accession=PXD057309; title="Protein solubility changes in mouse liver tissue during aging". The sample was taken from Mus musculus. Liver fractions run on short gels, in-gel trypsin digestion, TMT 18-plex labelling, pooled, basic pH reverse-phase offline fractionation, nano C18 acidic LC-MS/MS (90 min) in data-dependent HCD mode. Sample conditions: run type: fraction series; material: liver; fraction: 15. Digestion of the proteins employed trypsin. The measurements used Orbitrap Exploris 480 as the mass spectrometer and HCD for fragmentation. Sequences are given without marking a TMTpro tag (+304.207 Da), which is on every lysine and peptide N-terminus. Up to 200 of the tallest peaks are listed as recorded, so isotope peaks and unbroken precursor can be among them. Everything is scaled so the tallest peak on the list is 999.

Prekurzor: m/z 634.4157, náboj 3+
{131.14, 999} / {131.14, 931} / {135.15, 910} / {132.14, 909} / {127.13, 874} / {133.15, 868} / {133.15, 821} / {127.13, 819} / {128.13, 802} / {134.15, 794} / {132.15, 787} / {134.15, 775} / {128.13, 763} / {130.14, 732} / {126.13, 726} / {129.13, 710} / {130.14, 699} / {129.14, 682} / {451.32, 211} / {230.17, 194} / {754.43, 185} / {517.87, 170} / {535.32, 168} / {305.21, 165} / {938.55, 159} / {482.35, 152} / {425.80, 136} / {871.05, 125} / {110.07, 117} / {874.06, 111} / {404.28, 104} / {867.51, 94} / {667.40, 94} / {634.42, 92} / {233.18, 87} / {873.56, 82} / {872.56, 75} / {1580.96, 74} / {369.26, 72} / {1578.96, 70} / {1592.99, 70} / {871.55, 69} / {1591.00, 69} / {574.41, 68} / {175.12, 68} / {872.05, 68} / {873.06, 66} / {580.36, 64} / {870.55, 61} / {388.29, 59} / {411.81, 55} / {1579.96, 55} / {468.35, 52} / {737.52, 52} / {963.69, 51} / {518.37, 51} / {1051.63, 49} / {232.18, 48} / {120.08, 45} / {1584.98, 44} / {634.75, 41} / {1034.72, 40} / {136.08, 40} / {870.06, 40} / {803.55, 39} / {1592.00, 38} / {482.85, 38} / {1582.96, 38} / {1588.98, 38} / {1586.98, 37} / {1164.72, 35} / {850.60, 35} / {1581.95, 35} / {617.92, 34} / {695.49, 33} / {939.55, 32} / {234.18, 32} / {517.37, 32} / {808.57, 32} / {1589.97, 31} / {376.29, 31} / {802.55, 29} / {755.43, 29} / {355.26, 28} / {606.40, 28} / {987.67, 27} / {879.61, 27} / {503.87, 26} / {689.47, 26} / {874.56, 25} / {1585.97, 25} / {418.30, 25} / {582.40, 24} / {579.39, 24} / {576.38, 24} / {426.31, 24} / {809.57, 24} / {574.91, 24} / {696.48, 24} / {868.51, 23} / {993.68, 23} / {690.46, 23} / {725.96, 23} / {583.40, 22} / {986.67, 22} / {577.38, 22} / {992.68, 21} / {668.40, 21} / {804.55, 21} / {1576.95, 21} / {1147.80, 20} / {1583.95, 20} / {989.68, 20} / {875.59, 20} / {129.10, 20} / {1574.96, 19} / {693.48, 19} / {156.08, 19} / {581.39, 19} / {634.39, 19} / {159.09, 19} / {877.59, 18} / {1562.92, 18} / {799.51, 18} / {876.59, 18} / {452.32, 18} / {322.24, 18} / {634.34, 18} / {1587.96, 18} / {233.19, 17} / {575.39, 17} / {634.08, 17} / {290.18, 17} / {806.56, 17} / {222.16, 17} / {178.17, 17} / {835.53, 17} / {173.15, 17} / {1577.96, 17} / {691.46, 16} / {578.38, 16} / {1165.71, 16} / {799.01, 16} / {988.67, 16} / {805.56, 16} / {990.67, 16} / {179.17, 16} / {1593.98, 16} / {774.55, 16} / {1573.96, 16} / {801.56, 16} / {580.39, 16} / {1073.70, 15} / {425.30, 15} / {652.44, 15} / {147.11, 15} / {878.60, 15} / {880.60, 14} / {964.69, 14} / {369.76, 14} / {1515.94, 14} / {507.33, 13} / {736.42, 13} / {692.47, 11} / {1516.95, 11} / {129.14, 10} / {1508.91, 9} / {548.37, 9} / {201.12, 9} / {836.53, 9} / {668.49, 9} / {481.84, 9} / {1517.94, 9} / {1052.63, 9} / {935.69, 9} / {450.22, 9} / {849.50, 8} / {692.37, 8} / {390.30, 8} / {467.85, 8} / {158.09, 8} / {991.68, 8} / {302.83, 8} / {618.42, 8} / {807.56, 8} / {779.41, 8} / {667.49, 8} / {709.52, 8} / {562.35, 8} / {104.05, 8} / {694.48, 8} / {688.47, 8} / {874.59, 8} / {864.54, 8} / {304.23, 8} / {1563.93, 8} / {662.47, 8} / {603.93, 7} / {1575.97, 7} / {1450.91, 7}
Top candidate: KLIALSSEK
Confidence: very high, 99%
Not ruled out: none close
Modified residues: only the fixed ones | Precursor mass error: +3.9 ppm | Backbone bonds with an ion: 8 of 8 | Protein match: Beta-1,3-galactosyl-O-glycosyl-glycoprotein beta-1,6-N-acetylglucosaminyltransferase 4 (Gcnt4, E9Q649) | Position in protein: 435-443 | Neutral mass: 1900.225 Da | Order taken from the database: none
Fragment annotation:
126.13 tag reporter
127.13 tag reporter
127.13 tag reporter
128.13 tag reporter
128.13 tag reporter
129.13 tag reporter
129.14 tag reporter
129.14 tag reporter
130.14 tag reporter
130.14 tag reporter
131.14 tag reporter
131.14 tag reporter
132.14 tag reporter
132.15 tag reporter
133.15 tag reporter
133.15 tag reporter
134.15 tag reporter
134.15 tag reporter
135.15 tag reporter
305.21 intact tag
369.26 b_1^2
369.76 b_1^2 M+1
425.80 b_2^2
426.31 b_2^2 M+1
451.32 y_1
452.32 y_1 M+1
482.35 b_3^2
482.85 b_3^2 M+1
517.87 b_4^2
518.37 b_4^2 M+1
562.35 y_2-H2O
574.41 b_5^2
574.91 b_5^2 M+1
580.36 y_2
617.92 b_6^2
618.42 b_6^2 M+1
634.42 parent^3
634.75 parent^3 M+1
652.44 b_7-H2O^2
667.40 y_3
668.40 y_3 M+1
709.52 a_1
725.96 b_8^2
736.42 y_4-H2O
737.52 b_1
754.43 y_4
755.43 y_4 M+1
849.50 y_5-H2O
850.60 b_2
867.51 y_5
868.51 y_5 M+1
935.69 a_3
938.55 y_6
939.55 y_6 M+1
963.69 b_3
964.69 b_3 M+1
1034.72 b_4
1051.63 y_7
1052.63 y_7 M+1
1147.80 b_5
1164.72 y_8
1165.71 y_8 M+1
1450.91 b_8